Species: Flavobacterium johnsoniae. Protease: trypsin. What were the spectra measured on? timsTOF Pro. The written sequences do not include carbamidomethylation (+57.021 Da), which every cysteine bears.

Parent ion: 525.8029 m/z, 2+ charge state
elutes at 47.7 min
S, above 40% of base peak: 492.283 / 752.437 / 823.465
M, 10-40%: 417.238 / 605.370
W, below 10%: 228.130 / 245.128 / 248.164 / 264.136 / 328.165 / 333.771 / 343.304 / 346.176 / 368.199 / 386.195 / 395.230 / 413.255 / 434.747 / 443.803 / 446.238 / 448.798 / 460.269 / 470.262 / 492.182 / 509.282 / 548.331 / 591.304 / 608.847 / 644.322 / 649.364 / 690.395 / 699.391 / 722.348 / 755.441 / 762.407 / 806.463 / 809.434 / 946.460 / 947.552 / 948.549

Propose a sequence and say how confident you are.
NLAFLPFTK (very high)

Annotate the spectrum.
248.164 y(2)
395.230 y(3)
492.283 y(4)
605.370 y(5)
752.437 y(6)
823.465 y(7)
228.130 b(2)
446.238 b(4)
460.269 y(8)-NH3^2
245.128 int. PF
328.165 int. PFT-H2O
346.176 int. PFT

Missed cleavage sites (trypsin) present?
It has none.

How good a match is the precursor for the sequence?
Calculated m/z: 525.8028; error: +0.3 ppm.

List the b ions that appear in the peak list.
b2 and b4.